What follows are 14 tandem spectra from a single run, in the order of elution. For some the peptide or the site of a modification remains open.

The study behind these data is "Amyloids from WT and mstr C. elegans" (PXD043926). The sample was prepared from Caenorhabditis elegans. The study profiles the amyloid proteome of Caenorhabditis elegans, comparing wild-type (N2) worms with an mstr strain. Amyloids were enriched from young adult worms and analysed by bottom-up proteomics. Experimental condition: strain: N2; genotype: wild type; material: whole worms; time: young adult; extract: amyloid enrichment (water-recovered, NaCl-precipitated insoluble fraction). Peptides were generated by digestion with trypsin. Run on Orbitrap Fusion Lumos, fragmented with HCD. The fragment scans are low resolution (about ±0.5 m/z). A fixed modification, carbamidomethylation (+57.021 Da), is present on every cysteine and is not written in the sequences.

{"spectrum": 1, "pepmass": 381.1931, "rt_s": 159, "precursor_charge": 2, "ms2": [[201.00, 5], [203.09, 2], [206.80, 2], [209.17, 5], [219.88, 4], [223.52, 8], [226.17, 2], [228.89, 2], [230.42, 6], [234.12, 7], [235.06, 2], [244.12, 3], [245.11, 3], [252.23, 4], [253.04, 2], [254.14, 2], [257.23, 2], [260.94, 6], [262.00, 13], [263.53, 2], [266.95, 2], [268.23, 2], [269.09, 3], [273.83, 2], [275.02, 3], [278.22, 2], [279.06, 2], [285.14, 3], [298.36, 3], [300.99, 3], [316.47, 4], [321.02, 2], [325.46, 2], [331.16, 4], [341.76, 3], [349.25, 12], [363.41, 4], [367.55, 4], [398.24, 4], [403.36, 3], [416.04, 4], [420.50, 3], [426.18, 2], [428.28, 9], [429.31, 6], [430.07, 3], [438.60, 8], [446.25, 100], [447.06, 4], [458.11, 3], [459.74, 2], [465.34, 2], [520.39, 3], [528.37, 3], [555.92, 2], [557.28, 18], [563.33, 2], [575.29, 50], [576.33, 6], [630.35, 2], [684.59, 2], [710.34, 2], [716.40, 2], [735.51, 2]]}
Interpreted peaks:
- 262.00: y2 +SR
- 349.25: y3 +S
- 446.25: y4 +P
- 575.29: y5 +E
- 244.12: y2-H2O
- 331.16: y3-H2O
- 428.28: y4-H2O
- 557.28: y5-H2O
- 447.06: y4 iso1
- 576.33: y5 iso1
Top hit: SVEPSSR - 70%

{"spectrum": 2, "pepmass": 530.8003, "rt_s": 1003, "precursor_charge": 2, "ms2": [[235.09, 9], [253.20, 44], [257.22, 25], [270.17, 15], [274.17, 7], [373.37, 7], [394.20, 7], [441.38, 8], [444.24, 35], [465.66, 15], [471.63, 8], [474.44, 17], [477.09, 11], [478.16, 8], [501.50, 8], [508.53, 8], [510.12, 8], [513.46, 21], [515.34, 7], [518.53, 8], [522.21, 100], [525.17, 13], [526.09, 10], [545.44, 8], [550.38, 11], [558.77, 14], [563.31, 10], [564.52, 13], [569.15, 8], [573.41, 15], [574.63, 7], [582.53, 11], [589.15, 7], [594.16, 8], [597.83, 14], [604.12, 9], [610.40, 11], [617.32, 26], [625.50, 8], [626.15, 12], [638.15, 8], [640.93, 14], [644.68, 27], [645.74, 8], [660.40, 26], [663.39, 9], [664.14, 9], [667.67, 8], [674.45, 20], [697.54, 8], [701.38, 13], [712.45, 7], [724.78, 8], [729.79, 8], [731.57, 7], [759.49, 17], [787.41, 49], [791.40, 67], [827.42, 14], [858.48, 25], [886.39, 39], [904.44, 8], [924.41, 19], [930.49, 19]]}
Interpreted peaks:
- 274.17: y2 +VR
- 444.24: y4 +GI
- 573.41: y5 +E
- 660.40: y6 +S
- 791.40: y7 +M
- 474.44: y8^2+ +R
- 270.17: b2 +IR
- 617.32: b5 +MSE
- 674.45: b6 +G
- 787.41: b7 +I
- 394.20: b7^2+
- 886.39: b8 +V
- 930.49: y8-NH3
- 253.20: b2-NH3
- 373.37: a3
- 858.48: a8
- 522.21: parent-H2O^2+
Top hit: IRMSEGIVR - 99%

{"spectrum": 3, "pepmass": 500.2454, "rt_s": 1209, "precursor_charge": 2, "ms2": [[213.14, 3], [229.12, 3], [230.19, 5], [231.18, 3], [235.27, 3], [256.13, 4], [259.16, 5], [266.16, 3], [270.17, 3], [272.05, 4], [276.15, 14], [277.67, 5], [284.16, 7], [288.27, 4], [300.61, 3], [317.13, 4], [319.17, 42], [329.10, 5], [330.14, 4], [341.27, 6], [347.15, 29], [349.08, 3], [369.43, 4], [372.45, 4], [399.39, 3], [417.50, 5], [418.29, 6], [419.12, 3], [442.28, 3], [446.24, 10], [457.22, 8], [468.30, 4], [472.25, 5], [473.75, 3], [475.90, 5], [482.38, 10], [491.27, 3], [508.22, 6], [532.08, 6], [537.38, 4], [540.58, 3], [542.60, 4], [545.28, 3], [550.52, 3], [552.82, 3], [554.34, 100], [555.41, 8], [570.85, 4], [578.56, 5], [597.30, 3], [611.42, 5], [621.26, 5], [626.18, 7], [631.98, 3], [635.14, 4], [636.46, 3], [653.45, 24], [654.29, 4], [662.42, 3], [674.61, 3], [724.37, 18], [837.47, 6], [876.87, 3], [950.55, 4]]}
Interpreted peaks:
- 457.22: y4
- 554.34: y5 +P
- 653.45: y6 +V
- 347.15: b2 +CW
- 446.24: b3 +V
- 329.10: b2-H2O
- 319.17: a2
- 418.29: a3
- 555.41: y5 iso1
- 654.29: y6 iso1
Top hit: CWVPGQPR - 65%

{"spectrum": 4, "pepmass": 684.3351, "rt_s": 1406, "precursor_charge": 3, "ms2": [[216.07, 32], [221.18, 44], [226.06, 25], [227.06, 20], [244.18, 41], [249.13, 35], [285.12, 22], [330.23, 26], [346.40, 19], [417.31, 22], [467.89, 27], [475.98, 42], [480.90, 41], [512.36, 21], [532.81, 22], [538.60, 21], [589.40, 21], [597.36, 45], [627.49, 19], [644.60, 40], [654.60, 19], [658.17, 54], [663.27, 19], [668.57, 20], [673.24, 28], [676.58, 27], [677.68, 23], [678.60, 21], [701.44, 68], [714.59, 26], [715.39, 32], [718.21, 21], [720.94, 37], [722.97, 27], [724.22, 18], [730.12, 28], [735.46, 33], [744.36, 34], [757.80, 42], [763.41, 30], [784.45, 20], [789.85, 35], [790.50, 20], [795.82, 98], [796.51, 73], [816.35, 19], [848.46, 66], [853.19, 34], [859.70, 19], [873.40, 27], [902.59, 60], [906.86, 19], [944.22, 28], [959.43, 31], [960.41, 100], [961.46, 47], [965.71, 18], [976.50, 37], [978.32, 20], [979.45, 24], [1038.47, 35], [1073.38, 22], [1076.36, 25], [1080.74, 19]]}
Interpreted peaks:
- 244.18: y2 +PK
- 673.24: y5 +NWE
- 744.36: y6 +A
- 873.40: y7 +E
- 960.41: y8 +S
- 480.90: y8^2+
- 1073.38: y9 +L
- 285.12: b2 +FH
- 512.36: b4 +KV
- 627.49: b5 +D
- 978.32: b8 +STY
- 654.60: b11^2+ +LSE
- 226.06: y2-H2O
- 961.46: y8 iso1
Top hit: FHKVDSTYLSEANWEPK - 90%

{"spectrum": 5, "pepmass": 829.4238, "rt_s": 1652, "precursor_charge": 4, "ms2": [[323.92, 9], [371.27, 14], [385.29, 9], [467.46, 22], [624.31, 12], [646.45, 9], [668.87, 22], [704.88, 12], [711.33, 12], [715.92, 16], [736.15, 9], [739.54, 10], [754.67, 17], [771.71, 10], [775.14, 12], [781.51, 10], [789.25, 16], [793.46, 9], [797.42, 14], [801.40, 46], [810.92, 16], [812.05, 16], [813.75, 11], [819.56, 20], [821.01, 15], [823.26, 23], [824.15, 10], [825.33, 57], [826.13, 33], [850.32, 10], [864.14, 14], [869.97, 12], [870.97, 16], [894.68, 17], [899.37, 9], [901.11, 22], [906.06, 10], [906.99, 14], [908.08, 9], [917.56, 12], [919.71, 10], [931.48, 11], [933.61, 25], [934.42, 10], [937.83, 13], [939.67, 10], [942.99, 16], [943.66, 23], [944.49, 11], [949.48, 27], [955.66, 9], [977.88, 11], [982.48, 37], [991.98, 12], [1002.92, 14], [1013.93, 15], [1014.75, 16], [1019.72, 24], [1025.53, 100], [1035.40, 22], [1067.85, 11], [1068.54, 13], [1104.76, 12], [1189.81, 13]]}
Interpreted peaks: -
Top hit: unidentified

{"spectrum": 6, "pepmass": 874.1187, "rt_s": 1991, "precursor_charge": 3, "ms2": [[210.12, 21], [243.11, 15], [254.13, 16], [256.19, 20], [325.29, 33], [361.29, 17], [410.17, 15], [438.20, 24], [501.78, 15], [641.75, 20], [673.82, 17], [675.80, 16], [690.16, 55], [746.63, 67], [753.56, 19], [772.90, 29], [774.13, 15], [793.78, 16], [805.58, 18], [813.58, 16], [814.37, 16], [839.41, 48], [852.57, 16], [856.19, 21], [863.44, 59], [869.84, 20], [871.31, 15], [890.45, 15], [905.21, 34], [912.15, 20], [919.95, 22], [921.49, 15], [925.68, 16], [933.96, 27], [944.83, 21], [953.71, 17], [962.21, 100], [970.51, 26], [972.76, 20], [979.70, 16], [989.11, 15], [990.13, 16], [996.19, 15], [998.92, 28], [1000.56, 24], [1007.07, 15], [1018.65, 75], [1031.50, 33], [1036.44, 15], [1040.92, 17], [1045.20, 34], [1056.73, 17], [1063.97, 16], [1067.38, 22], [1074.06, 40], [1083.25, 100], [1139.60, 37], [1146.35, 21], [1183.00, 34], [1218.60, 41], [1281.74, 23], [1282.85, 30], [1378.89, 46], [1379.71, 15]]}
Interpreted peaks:
- 361.29: y2 +WR
- 1281.74: y10
- 1378.89: y11 +P
- 690.16: y11^2+
- 746.63: y12^2+ +I
- 839.41: y14^2+ +AD
- 905.21: y15^2+ +M
- 962.21: y16^2+ +N
- 1018.65: y17^2+ +I
- 1083.25: y18^2+ +E
- 1139.60: y19^2+ +I
- 1183.00: y20^2+ +S
- 1218.60: y21^2+ +A
- 256.19: b3 +ALA
- 325.29: b4-H2O
- 438.20: b5-H2O
- 641.75: y16^3+ or y10^2+
- 1379.71: y11 iso1
Top hit: ALASIEINMADIPEGKTKTFEWR - 99%

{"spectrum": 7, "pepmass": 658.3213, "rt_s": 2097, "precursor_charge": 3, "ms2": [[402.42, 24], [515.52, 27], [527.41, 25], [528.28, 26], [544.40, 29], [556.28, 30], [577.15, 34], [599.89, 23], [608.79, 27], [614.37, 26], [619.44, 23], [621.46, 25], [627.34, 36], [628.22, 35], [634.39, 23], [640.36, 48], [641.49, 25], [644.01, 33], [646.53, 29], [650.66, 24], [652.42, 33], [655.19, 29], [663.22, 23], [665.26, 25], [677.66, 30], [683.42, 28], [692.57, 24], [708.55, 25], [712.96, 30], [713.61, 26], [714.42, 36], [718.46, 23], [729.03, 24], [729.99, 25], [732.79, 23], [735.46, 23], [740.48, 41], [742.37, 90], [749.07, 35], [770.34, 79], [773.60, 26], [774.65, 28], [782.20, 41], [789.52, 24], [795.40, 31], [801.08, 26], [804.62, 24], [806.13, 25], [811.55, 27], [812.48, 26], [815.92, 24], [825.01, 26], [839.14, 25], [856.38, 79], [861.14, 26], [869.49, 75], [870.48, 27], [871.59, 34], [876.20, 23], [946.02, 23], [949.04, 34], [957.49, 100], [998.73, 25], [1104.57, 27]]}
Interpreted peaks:
- 556.28: y4
- 627.34: y5 +A
- 742.37: y6 +D
- 856.38: y7 +N
- 957.49: y8 +T
- 1104.57: y9 +F
- 815.92: y14^2+
- 528.28: b5
- 770.34: b7 +LE
- 869.49: b8 +V
- 652.42: parent-H2O^3+
- 870.48: b8 iso1
Top hit: GVWKGLEVFTNDADYMK - 99%

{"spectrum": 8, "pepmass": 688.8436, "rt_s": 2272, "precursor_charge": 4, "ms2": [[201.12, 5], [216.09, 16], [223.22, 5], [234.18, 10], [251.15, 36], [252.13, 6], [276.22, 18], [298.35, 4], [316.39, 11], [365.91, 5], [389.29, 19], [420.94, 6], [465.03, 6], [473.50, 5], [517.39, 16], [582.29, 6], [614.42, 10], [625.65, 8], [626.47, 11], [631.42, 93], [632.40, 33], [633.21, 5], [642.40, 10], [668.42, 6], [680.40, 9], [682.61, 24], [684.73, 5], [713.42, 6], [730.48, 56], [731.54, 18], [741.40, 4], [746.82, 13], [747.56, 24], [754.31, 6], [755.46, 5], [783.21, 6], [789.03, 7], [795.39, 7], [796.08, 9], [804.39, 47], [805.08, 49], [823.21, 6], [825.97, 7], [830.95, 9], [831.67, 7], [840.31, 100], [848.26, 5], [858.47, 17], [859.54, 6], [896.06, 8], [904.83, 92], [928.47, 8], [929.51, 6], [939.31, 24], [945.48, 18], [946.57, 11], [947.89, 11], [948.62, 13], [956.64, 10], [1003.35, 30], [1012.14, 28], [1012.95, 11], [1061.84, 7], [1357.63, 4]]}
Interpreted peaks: -
Top hit: no peptide assigned

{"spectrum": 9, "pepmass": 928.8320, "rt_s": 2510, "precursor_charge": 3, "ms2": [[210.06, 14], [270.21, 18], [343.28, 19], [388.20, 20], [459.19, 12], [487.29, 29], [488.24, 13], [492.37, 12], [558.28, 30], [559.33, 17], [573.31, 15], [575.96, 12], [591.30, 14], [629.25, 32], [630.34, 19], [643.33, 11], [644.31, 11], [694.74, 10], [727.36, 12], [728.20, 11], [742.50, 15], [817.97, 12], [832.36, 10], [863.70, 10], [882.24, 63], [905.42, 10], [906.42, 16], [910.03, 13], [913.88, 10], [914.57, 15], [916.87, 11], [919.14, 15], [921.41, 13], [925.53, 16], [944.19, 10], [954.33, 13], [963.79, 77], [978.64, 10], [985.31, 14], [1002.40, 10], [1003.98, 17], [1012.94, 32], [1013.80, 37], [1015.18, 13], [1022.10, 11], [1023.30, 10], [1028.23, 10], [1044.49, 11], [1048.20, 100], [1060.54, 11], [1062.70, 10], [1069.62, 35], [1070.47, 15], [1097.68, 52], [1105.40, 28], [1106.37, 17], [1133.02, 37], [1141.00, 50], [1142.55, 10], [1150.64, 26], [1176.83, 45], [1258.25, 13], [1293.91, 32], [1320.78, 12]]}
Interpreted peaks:
- 644.31: y5
- 925.53: y8 +PAI
- 1150.64: y11 +GPA
- 575.96: y11^2+
- 1320.78: y13 +GI
- 882.24: y17^2+
- 1048.20: y20^2+ +GCD
- 1097.68: y21^2+ +V
- 1133.02: y22^2+ +A
- 1176.83: y23^2+ +S
- 1258.25: y24^2+ +Y
- 1293.91: y25^2+ +A
- 270.21: b3 +VVA
- 591.30: b6 +YSA
- 817.97: b16^2+
- 573.31: b6-H2O
- 921.41: b19-H2O^2+
Top hit: VVAYSAVGCDPTIMGIGPAPAIREVLK - 90%

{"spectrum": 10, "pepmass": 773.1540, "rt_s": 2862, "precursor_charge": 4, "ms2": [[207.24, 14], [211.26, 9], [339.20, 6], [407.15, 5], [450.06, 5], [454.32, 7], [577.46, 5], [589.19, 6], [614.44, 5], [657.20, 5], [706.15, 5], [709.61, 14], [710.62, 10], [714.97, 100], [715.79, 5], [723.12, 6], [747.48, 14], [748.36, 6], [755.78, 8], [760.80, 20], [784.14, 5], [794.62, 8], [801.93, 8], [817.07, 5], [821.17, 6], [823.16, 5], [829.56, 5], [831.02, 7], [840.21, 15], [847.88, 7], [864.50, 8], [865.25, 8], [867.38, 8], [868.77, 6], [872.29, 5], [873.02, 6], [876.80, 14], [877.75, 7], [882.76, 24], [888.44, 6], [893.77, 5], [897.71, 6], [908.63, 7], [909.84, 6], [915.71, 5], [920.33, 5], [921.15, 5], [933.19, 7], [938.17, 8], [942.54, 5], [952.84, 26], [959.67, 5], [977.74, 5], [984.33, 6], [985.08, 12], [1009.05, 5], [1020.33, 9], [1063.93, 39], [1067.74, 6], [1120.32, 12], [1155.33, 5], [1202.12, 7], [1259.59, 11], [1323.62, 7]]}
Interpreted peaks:
- 577.46: y5
- 1020.33: y19^2+
- 1063.93: y20^2+ +S
- 709.61: y20^3+
- 1120.32: y21^2+ +I
- 747.48: y21^3+
- 1259.59: y23^2+ +DY
- 840.21: y23^3+
- 882.76: y24^3+ +Q
- 952.84: y26^3+ +PI
- 207.24: a2
Top hit: AYPIQDYISAGAIVREDLSEAHIIMSVK - 50%

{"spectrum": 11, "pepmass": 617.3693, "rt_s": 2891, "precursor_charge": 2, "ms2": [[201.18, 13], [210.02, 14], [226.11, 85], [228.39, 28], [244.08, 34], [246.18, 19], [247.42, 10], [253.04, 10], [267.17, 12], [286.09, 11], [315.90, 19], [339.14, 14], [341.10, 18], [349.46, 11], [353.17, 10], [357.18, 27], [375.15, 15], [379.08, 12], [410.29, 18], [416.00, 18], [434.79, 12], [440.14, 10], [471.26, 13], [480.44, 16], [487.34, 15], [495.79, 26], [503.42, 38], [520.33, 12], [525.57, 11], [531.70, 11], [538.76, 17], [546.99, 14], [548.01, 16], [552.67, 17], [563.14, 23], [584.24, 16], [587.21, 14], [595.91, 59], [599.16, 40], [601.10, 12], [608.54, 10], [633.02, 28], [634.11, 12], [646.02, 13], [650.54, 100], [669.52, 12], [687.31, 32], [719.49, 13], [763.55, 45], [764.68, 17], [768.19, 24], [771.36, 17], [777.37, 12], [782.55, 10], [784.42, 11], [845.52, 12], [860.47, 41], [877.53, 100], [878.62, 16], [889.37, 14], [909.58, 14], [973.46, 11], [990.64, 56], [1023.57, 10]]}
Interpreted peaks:
- 471.26: y4
- 584.24: y5 +L
- 990.64: y9
- 495.79: y9^2+
- 244.08: b2 +EN
- 341.10: b3 +P
- 440.14: b4 +V
- 763.55: b7 +IPL
- 860.47: b8 +P
- 357.18: y3-NH3
- 226.11: b2-H2O
- 608.54: parent-H2O^2+
- 764.68: b7 iso1
Top hit: ENPVIPLPRAK - 55%

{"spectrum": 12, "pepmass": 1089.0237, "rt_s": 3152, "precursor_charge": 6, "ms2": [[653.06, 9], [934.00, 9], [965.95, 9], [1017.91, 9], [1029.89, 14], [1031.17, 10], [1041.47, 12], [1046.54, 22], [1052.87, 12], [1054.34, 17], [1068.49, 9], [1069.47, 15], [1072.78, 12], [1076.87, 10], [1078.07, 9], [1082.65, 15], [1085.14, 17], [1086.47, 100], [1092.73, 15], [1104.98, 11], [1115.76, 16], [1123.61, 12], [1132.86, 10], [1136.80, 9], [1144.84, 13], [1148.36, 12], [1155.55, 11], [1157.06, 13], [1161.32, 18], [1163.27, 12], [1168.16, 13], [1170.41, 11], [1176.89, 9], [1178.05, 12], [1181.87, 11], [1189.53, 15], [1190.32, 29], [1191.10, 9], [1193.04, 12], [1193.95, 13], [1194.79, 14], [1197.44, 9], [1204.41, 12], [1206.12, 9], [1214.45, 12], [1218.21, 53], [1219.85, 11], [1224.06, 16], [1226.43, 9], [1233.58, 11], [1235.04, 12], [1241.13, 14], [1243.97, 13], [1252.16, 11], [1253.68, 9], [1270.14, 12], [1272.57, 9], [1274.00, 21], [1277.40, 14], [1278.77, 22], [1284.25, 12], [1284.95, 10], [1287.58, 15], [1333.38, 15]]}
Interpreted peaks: -
Top hit: unidentified

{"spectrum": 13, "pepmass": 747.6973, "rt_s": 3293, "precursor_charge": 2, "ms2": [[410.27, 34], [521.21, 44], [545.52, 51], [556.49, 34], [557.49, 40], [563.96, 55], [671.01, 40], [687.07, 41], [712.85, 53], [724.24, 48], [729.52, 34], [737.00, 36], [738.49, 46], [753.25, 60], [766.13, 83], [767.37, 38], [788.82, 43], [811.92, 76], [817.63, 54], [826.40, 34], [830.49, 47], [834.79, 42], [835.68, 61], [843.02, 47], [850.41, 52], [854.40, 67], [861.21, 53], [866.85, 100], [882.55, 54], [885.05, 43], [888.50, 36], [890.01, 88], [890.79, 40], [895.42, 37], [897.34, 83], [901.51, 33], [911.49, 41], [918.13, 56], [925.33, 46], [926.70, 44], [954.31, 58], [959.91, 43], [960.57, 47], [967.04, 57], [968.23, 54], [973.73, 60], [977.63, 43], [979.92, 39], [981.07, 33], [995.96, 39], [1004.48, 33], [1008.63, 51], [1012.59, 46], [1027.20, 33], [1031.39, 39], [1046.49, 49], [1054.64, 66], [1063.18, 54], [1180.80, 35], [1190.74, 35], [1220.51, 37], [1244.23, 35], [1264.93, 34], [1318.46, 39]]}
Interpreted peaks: -
Top hit: unidentified

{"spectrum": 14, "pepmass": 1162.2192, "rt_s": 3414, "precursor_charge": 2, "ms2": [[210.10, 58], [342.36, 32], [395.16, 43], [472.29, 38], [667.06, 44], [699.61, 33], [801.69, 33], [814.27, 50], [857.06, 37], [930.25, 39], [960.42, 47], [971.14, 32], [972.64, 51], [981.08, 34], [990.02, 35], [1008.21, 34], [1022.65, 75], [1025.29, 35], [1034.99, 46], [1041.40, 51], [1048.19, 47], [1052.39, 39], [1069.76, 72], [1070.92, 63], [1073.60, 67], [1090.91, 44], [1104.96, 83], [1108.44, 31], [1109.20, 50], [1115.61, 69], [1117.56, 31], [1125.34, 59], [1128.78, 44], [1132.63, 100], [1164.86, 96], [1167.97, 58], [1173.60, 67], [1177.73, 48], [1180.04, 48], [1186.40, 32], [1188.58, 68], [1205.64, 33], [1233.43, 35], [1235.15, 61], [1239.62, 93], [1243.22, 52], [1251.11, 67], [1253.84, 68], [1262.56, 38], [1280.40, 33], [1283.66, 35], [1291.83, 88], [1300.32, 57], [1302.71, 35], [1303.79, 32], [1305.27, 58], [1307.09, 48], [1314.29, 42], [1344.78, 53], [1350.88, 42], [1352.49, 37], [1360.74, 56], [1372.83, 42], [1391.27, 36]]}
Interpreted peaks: -
Top hit: no confident match